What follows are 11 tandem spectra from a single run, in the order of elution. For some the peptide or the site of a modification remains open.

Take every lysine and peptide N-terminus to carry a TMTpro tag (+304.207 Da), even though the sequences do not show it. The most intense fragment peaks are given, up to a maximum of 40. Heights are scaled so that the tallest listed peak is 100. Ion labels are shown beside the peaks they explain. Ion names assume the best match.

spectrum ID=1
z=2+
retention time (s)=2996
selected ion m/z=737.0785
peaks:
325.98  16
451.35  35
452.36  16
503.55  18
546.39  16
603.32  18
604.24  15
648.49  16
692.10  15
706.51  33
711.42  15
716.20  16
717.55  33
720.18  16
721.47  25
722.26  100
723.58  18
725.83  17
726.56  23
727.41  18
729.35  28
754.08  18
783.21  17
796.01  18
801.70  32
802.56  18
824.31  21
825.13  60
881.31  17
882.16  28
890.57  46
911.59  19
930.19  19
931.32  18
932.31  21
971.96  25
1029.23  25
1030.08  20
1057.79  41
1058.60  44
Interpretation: none found
Neutral mass: 1472.142 Da

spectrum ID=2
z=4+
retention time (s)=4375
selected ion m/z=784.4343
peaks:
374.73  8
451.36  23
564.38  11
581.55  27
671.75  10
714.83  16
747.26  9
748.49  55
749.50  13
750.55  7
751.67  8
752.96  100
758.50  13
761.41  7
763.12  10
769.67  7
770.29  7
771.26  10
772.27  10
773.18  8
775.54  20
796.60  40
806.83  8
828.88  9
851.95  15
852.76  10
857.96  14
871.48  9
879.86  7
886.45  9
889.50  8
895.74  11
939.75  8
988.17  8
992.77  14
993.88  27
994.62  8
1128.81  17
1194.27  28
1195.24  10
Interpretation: no peptide assigned
Neutral mass: 3133.708 Da

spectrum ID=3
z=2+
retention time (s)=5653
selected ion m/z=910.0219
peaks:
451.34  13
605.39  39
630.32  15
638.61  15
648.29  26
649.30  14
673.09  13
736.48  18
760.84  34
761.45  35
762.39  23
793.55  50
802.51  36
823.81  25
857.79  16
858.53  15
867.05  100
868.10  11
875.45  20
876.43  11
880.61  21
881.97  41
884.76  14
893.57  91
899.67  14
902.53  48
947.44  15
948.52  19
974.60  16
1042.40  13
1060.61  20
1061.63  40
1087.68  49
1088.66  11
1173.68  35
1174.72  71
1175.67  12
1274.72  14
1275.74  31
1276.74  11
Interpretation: none found
Neutral mass: 1818.029 Da

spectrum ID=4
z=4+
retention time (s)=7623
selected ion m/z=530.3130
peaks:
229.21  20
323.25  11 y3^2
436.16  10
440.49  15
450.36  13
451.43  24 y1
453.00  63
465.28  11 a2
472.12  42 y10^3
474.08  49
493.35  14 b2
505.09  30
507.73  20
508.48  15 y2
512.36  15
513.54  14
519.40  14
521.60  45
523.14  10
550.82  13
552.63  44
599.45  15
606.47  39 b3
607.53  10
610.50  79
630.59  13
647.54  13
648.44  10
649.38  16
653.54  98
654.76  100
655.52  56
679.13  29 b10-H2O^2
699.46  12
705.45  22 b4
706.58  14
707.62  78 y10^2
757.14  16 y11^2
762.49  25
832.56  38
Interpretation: STLVEARGQQVHGK
Probability correct: 0.50
Next best: anything else, probability 0.50
Neutral mass: 2117.223 Da

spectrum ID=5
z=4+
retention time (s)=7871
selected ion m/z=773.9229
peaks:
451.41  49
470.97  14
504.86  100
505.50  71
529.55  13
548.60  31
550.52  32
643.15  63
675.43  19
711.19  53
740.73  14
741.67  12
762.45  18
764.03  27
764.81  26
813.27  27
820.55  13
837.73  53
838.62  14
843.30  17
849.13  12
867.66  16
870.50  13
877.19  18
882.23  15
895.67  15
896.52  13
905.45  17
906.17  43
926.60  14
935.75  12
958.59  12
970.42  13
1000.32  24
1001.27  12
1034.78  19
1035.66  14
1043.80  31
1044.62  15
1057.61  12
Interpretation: no peptide assigned
Neutral mass: 3091.662 Da

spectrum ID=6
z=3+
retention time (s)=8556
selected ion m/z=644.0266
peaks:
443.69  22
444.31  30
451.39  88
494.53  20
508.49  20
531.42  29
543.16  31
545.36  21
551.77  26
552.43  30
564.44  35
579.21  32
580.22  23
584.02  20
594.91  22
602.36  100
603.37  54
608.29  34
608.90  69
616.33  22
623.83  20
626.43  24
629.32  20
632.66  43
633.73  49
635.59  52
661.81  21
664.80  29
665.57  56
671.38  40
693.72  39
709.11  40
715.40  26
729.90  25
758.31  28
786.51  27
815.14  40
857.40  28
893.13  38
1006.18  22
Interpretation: no confident match
Neutral mass: 1929.058 Da

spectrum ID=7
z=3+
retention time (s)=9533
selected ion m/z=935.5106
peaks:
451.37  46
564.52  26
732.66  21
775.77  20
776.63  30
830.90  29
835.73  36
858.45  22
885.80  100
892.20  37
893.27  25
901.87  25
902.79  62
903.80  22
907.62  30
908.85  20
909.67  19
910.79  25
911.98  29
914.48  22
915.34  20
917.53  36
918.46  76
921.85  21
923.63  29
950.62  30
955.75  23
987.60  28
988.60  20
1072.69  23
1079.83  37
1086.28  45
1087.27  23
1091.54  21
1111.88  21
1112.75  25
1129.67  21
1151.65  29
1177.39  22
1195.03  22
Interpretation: none found
Neutral mass: 2803.510 Da

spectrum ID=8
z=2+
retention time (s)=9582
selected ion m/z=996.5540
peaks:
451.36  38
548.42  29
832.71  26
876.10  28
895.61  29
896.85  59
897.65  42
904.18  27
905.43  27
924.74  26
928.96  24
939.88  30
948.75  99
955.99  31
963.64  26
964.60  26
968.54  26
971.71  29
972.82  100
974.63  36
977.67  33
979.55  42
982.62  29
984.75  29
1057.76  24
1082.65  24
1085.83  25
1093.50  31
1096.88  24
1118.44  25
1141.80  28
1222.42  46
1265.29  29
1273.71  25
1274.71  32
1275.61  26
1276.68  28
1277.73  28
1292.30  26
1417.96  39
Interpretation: no reliable match
Neutral mass: 1991.093 Da

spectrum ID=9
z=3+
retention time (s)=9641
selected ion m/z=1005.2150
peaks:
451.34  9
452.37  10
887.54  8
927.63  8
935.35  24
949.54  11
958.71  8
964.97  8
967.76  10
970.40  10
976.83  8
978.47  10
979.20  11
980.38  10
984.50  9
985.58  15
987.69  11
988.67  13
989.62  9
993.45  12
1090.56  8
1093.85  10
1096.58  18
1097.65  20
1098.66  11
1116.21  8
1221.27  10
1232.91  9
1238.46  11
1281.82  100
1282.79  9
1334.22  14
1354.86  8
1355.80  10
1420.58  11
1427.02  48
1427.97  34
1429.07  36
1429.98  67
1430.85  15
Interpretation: unassigned
Neutral mass: 3012.623 Da

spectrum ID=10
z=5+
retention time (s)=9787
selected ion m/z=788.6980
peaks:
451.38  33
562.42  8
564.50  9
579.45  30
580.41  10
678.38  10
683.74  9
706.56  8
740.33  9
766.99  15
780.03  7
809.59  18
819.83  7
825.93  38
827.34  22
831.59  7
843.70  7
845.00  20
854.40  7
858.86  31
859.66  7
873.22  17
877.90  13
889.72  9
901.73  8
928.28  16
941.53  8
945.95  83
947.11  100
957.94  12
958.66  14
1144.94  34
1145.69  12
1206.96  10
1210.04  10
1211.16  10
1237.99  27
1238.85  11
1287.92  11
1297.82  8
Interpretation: none found
Neutral mass: 3938.454 Da

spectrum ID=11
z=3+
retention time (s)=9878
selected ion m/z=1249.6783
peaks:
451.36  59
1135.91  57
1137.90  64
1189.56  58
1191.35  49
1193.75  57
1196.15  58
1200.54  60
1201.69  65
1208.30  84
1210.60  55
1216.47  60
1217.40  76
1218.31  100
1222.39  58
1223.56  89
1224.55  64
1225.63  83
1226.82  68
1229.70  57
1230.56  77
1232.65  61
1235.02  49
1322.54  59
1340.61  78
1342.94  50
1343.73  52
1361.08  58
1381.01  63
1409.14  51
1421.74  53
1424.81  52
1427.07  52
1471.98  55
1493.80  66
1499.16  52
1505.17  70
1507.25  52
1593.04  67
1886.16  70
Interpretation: none found
Neutral mass: 3746.013 Da

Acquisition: Sample source (organism): Homo sapiens. Conditions of this sample: strain: HEK293T; material: cultured cells; extract: AHA-labelled newly synthesized proteins, streptavidin enrichment. Digestion was done with trypsin. Acquired on Orbitrap Fusion Lumos with CID. Fragment tolerance: 0.5 m/z.